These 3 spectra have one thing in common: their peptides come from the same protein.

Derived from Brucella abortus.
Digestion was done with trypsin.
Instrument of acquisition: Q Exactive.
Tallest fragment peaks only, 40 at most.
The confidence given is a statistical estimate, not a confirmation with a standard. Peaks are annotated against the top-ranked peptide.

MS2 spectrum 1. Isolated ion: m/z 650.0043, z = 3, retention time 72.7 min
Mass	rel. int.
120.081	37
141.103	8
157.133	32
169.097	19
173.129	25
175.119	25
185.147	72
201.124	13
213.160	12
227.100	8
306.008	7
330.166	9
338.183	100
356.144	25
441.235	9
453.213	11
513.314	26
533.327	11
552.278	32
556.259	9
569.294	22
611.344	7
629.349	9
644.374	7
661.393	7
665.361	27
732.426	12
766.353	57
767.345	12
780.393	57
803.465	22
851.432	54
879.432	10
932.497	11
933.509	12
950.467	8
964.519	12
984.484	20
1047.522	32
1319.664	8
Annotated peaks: 175.119 (y1), 338.183 (y2), 453.213 (y3), 552.278 (y4), 665.361 (y5), 780.393 (y6), 851.432 (y7), 964.519 (y8), 1319.664 (y11), 213.160 (b2), 629.349 (b6), 984.484 (b9), 611.344 (b6-H2O), 330.166 (int(SEL)), 356.144 (int(PEE))
Proposed sequence: LVSELSPEEIADIVDYR - 0.99
Likely co-fragmented peptide: SLMLVTALAPAIGYDNAAR (3+), giving 201.124 (b2), 766.353 (y7), 879.432 (y8), 950.467 (y9), 1047.522 (y10)

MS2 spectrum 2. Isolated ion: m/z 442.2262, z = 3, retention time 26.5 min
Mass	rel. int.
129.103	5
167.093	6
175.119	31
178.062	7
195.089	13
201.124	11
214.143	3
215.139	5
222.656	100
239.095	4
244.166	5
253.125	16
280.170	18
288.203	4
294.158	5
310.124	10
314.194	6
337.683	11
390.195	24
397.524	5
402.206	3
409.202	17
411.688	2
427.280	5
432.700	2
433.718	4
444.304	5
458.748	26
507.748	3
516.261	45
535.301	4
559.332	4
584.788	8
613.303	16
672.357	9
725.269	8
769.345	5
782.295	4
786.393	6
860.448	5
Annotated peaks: 175.119 (y1), 444.304 (y3), 222.656 (y3++), 559.332 (y4), 280.170 (y4++), 337.683 (y5++), 402.206 (y6++), 458.748 (y7++), 516.261 (y8++), 584.788 (y9++), 390.195 (y9+++), 613.303 (y10++), 409.202 (y10+++), 294.158 (b3), 314.194 (y2-NH3), 427.280 (y3-NH3), 214.143 (y3-NH3++), 507.748 (y8-NH3++), 129.103 (a2), 167.093 (int(GH-CO)), 195.089 (int(GH))
Proposed sequence: VGHDLEDDIRR - 0.99

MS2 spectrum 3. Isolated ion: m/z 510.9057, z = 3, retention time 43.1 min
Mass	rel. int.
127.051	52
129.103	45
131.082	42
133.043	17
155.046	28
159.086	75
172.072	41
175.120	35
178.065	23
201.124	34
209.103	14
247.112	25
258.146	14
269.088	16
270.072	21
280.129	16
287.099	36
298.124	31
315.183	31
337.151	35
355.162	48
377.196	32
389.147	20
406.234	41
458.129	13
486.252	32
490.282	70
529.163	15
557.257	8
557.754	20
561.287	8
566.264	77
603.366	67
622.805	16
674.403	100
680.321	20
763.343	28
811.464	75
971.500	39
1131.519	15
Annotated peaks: 175.120 (y1), 377.196 (y3), 490.282 (y4), 603.366 (y5), 674.403 (y6), 811.464 (y7), 406.234 (y7++), 971.500 (y8), 486.252 (y8++), 1131.519 (y9), 566.264 (y9++), 622.805 (y10++), 680.321 (y11++), 172.072 (b2), 287.099 (b3), 557.754 (y9-NH3++), 155.046 (b2-NH3), 269.088 (b3-H2O), 270.072 (b3-NH3), 209.103 (int(HA)), 389.147 (int(DIC(+57.02))), 458.129 (int(C(+57.02)C(+57.02)H)), 529.163 (int(C(+57.02)C(+57.02)HA)), 133.043 (immonium C(cam))
Proposed sequence: GNDIC(+57.02)C(+57.02)HAILAMR - 0.99

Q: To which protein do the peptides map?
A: L-fuconate dehydratase (BruAb1_0240, Q57FD7).

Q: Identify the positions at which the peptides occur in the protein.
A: GNDICCHAILAMR (58-70), LVSELSPEEIADIVDYR (134-150), VGHDLEDDIRR (220-230).

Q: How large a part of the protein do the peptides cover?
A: 10% of the protein: 41 of 425 residues.